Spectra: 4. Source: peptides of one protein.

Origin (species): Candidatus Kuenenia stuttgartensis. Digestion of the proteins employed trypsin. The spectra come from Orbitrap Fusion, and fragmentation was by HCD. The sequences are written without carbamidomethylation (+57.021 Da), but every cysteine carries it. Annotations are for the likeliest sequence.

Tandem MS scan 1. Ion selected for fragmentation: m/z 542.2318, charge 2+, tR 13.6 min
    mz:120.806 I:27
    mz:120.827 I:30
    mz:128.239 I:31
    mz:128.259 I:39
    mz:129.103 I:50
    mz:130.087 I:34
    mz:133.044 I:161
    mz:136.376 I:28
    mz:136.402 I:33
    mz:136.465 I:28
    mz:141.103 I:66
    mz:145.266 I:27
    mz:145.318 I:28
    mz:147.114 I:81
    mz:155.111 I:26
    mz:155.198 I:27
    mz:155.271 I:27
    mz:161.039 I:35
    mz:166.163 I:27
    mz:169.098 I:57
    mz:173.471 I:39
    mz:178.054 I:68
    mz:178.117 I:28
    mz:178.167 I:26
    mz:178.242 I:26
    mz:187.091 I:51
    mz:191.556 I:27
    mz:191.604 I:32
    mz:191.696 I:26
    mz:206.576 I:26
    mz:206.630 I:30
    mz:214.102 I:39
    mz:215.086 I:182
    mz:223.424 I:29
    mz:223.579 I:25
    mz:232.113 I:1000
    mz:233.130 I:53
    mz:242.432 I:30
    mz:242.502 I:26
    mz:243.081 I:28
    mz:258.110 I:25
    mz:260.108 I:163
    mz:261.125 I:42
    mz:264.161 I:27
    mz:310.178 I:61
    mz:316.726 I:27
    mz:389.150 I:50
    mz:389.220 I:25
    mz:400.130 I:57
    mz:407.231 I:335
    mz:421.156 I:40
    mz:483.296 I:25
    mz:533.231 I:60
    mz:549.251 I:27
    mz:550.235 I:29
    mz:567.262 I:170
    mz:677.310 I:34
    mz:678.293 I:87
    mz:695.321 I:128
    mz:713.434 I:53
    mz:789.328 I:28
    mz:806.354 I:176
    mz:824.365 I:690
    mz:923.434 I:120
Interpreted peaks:
m/z 232.11: a2+
m/z 824.37: y6+
m/z 407.23: y3+
m/z 806.35: y6-H2O+
m/z 567.26: y4+
m/z 260.11: b2+
m/z 133.04: a1+
m/z 695.32: y5+
m/z 923.43: y7+
m/z 678.29: y5-NH3+
m/z 147.11: y1+
m/z 310.18: y2+
m/z 533.23: precursor-H2O++
m/z 233.13: PY-CO internal
m/z 389.15: b3+
m/z 129.10: y1-H2O+
m/z 261.13: PY internal
m/z 421.16: CPY internal
m/z 130.09: y1-NH3+
m/z 550.24: y4-NH3+
m/z 549.25: y4-H2O+
m/z 258.11: EQ internal
m/z 389.22: y3-H2O+
Best hit: CVEQCPYK (99%)

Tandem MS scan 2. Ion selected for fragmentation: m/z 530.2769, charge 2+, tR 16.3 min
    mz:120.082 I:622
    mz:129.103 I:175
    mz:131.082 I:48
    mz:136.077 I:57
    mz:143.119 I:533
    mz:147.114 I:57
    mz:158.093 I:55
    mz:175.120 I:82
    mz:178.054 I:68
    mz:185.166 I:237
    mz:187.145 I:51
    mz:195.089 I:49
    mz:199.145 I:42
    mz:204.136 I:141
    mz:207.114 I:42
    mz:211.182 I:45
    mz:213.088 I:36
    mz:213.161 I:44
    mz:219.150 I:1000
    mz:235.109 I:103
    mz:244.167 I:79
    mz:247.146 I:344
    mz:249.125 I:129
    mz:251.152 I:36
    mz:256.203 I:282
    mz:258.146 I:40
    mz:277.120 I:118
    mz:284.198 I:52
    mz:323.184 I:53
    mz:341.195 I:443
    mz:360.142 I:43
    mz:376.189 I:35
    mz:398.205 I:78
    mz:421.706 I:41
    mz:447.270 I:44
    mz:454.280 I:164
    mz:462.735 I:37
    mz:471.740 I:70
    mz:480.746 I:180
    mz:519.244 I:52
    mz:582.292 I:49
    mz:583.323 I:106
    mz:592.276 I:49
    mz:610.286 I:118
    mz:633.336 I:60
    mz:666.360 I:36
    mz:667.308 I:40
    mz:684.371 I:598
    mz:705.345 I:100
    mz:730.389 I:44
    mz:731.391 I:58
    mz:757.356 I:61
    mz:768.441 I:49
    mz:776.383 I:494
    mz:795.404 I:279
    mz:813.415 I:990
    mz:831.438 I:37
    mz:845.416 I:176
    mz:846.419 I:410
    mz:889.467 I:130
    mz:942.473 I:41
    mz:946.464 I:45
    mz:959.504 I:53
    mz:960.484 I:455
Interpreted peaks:
m/z 219.15: a2+
m/z 813.42: y7+
m/z 120.08: immonium F
m/z 684.37: y6+
m/z 960.48: y8+
m/z 341.20: y3+
m/z 247.15: b2+
m/z 795.40: y7-H2O+
m/z 480.75: y8++
m/z 129.10: y1-H2O+
m/z 454.28: y4+
m/z 204.14: y2+
m/z 249.13: FE-CO internal
m/z 277.12: FE internal
m/z 583.32: y5+
m/z 398.21: y7-H2O++
m/z 471.74: y8-H2O++
m/z 147.11: y1+
m/z 323.18: y3-H2O+
m/z 195.09: HG internal
m/z 360.14: ETE internal
m/z 942.47: y8-H2O+
m/z 251.15: IH internal
m/z 666.36: y6-H2O+
m/z 376.19: b3+
Best hit: VFETEIHGK (99%)

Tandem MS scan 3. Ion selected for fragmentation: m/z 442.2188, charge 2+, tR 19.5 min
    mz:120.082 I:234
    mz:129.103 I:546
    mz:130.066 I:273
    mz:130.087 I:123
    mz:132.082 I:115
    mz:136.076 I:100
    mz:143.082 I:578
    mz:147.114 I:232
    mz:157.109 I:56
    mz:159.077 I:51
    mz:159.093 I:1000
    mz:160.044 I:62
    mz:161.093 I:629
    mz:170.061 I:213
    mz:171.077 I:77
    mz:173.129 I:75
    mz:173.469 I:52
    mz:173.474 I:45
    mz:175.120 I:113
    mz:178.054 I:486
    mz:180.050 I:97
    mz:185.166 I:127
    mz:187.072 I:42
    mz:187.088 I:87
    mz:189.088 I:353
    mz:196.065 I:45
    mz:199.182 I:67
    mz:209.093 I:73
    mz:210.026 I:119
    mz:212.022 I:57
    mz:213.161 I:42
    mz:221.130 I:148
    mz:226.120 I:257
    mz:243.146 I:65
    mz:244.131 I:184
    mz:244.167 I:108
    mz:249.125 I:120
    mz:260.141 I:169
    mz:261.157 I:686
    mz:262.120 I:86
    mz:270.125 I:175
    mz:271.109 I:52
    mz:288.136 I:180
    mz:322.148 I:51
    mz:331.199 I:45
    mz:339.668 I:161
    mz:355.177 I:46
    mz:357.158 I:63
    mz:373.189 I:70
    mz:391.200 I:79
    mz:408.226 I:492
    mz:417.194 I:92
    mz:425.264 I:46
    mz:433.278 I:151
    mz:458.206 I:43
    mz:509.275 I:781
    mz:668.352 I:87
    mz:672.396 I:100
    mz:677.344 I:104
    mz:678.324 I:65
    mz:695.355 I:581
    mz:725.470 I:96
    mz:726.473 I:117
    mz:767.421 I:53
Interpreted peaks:
m/z 159.09: immonium W
m/z 509.28: y4+
m/z 261.16: y2+
m/z 161.09: a2+
m/z 695.36: y5+
m/z 129.10: y1-H2O+
m/z 408.23: y3+
m/z 189.09: b2+
m/z 120.08: immonium F
m/z 147.11: y1+
m/z 244.13: y2-NH3+
m/z 288.14: TW internal
m/z 270.13: TW-H2O internal
m/z 260.14: TW-CO internal
m/z 339.67: y5-NH3++
m/z 221.13: TF-CO internal
m/z 130.09: y1-NH3+
m/z 249.13: TF internal
m/z 677.34: y5-H2O+
m/z 262.12: FN internal
m/z 391.20: y3-NH3+
m/z 171.08: b2-H2O+
m/z 678.32: y5-NH3+
m/z 243.15: y2-H2O+
m/z 357.16: b3-H2O+
m/z 458.21: b4-H2O+
Best hit: STWTFNK (99%)

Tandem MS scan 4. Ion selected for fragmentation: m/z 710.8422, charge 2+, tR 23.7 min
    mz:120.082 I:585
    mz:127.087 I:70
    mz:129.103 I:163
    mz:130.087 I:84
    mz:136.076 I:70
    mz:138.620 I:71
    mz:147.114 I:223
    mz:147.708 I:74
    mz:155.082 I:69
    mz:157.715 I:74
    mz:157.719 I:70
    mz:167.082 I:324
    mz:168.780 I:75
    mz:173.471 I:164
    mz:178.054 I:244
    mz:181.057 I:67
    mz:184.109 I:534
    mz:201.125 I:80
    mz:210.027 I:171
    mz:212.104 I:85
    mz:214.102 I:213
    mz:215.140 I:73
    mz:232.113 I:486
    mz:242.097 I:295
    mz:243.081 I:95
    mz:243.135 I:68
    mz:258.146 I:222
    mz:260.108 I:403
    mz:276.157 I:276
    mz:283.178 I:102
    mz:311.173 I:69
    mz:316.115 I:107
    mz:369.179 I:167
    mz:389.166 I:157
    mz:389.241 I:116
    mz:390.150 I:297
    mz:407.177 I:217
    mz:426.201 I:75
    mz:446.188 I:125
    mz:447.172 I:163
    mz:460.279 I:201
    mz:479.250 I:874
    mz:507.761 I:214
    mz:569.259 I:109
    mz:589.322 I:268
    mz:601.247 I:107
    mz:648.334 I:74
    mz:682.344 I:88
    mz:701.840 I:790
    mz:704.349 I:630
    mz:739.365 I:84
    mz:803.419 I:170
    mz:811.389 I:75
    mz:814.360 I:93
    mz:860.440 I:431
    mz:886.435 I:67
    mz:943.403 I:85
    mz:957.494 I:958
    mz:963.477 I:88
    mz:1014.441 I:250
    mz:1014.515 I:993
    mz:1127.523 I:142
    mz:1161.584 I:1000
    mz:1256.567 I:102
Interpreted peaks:
m/z 1161.58: y11+
m/z 1014.52: y10+
m/z 957.49: y9+
m/z 479.25: y9++
m/z 701.84: precursor-H2O++
m/z 704.35: y6+
m/z 120.08: immonium F
m/z 232.11: a2+
m/z 860.44: y8+
m/z 260.11: b2+
m/z 390.15: b3-NH3+
m/z 242.10: b2-H2O+
m/z 276.16: y2+
m/z 589.32: y5+
m/z 1014.44: b10-H2O+
m/z 147.11: y1+
m/z 258.15: y2-H2O+
m/z 407.18: b3+
m/z 507.76: y10++
m/z 460.28: y4+
m/z 803.42: y7+
m/z 369.18: PGVD internal
m/z 447.17: b4-NH3+
m/z 129.10: y1-H2O+
m/z 389.17: b3-H2O+
m/z 1127.52: b11-H2O+
m/z 446.19: b4-H2O+
m/z 389.24: y3+
m/z 569.26: PGVDEA internal
m/z 316.12: DEA internal
m/z 601.25: b6-NH3+
m/z 1256.57: b12-H2O+
m/z 243.08: b2-NH3+
m/z 814.36: b8-H2O+
m/z 943.40: b9-H2O+
m/z 212.10: GPG internal
m/z 130.09: y1-NH3+
m/z 215.14: IE-CO internal
m/z 127.09: GP-CO internal
m/z 311.17: GPGV internal
m/z 155.08: GP internal
m/z 243.14: IE internal
Best hit: QMFGPGVDEAIEK (99%)

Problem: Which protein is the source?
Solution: Nitrite oxidoreductase subunit B (narH, Q1PZD5, Kuenenia stuttgartiensis).

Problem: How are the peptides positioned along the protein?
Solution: STWTFNK (47-53), CVEQCPYK (214-221), QMFGPGVDEAIEK (318-330), VFETEIHGK (363-371).

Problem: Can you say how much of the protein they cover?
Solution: 9%, that is 37 of 410 residues.